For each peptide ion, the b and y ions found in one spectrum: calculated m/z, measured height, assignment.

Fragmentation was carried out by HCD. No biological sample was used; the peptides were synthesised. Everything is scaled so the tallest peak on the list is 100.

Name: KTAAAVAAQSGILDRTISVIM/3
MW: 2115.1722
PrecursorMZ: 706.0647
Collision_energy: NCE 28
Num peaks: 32
150.058 33 y1
230.150 1 b2
263.142 46 y2
301.187 1 b3
307.187 1 b7^2
342.706 3 b8^2
362.211 1 y3
372.224 2 b4
406.735 3 b9^2
443.261 3 b5
449.243 3 y4
450.251 6 b10^2
478.762 3 b11^2
535.304 4 b12^2
542.330 9 b6
591.846 2 b13^2
613.367 6 b7
649.359 3 b14^2
684.404 6 b8
727.410 5 b15^2
777.934 15 b16^2
812.462 6 b9
819.476 2 y7
834.476 26 b17^2
877.992 46 b18^2
899.495 3 b10
927.526 100 b19^2
934.503 5 y8
956.516 7 b11
984.068 26 b20^2
1047.587 4 y9
1069.600 3 b12

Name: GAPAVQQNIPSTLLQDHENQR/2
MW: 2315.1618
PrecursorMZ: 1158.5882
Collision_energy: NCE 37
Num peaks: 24
129.066 1 b2
175.119 12 y1
226.119 19 b3
297.156 30 b4
303.178 6 y2
396.224 45 b5
417.220 22 y3
524.283 16 b6
546.263 9 y4
652.341 5 b7
683.322 95 y5
719.358 6 y12^2
766.384 3 b8
798.349 10 y6
926.407 11 y7
1039.492 10 y8
1152.576 7 y9
1253.623 4 y10
1340.655 10 y11
1437.708 100 y12
1550.792 7 y13
1664.835 10 y14
1792.894 4 y15
1920.952 2 y16

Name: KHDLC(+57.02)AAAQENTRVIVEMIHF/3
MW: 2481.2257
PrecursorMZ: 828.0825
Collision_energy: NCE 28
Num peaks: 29
166.086 19 y1
266.161 21 b2
303.145 100 y2
381.188 11 b3
416.229 8 y3
494.270 10 y8^2
494.272 10 b4
547.270 9 y4
654.303 5 b5
676.312 5 y5
679.866 3 y11^2
725.340 6 b6
796.377 5 b7
797.891 5 b14^2
808.417 4 y13^2
843.935 5 y14^2
854.433 11 b15^2
867.414 5 b8
879.454 8 y15^2
903.968 11 b16^2
914.972 12 y16^2
968.489 39 b17^2
994.988 14 y17^2
995.473 9 b9
1034.009 73 b18^2
1051.530 16 y18^2
1090.551 75 b19^2
1109.043 39 y19^2
1177.573 7 y20^2

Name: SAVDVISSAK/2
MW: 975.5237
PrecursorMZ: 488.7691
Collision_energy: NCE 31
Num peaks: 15
147.113 4 y1
159.076 43 b2
218.150 5 y2
258.145 8 b3
302.687 1 y6^2
305.182 10 y3
373.172 9 b4
392.214 28 y4
409.735 2 y8^2
472.240 3 b5
505.298 34 y5
604.366 34 y6
719.393 100 y7
818.462 58 y8
889.499 3 y9

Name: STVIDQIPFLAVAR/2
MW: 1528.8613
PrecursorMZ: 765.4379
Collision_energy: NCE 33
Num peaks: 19
175.119 4 y1
189.087 6 b2
246.156 3 y2
288.155 15 b3
345.224 3 y3
387.237 1 y7^2
401.239 5 b4
416.262 5 y4
516.266 4 b5
529.346 2 y5
644.325 5 b6
676.414 2 y6
757.409 3 b7
773.467 100 y7
886.551 15 y8
1014.609 14 y9
1129.636 31 y10
1242.720 14 y11
1341.789 1 y12

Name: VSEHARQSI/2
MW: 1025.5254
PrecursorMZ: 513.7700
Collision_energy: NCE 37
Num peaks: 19
110.071 50 Imm-H
132.102 9 y1
187.108 13 b2
219.134 8 y2
340.677 3 b6^2
347.193 5 y3
356.198 93 y6^2
404.707 7 b7^2
420.720 11 y7^2
448.223 7 b8^2
453.209 4 b4
464.236 41 y8^2
503.294 28 y4
574.331 100 y5
680.347 6 b6
711.390 82 y6
808.406 3 b7
840.432 40 y7
927.464 60 y8

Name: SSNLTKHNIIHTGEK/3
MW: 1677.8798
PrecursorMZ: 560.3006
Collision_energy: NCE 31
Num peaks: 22
147.113 40 y1
175.071 36 b2
286.145 7 y5^2
289.114 20 b3
434.225 30 y4
441.725 60 b8^2
456.251 10 y8^2
498.267 34 b9^2
524.780 47 y9^2
571.283 64 y5
588.828 26 y10^2
623.339 20 b11^2
639.352 96 y11^2
684.367 62 y6
695.894 67 y12^2
752.915 100 y13^2
766.894 33 b14^2
796.431 26 y14^2
797.452 21 y7
882.443 6 b8
911.495 32 y8
1048.553 23 y9